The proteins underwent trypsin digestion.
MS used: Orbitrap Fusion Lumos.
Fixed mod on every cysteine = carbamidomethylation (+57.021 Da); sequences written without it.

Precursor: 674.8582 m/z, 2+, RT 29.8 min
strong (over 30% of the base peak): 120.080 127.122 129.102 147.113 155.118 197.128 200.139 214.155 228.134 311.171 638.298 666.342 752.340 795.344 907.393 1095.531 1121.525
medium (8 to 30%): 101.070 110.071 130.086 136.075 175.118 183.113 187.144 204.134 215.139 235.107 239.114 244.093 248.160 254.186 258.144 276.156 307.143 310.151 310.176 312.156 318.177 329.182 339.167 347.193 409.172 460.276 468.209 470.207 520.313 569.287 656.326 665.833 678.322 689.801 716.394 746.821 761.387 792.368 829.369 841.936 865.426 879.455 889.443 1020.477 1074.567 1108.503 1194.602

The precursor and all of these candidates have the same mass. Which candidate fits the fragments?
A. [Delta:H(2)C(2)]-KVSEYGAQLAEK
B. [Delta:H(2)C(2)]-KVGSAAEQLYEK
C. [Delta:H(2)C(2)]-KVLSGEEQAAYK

A fits best. In terms of matched b and y ions, the counts are 12 for A, 6 for B and 6 for C.

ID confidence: 0.85
Fragment assignments: 147.11 -> y1, 276.16 -> y2, 347.19 -> y3, 460.28 -> y4, 716.39 -> y7, 879.46 -> y8, 1095.53 -> y10, 1194.60 -> y11, 155.12 -> b1, 254.19 -> b2, 761.39 -> b7, 889.44 -> b8, 129.10 -> y1-H2O, 130.09 -> y1-NH3, 258.14 -> y2-H2O, 329.18 -> y3-H2O, 127.12 -> a1, 666.34 -> precursor-NH3++, 101.07 -> immonium Q, 136.08 -> immonium Y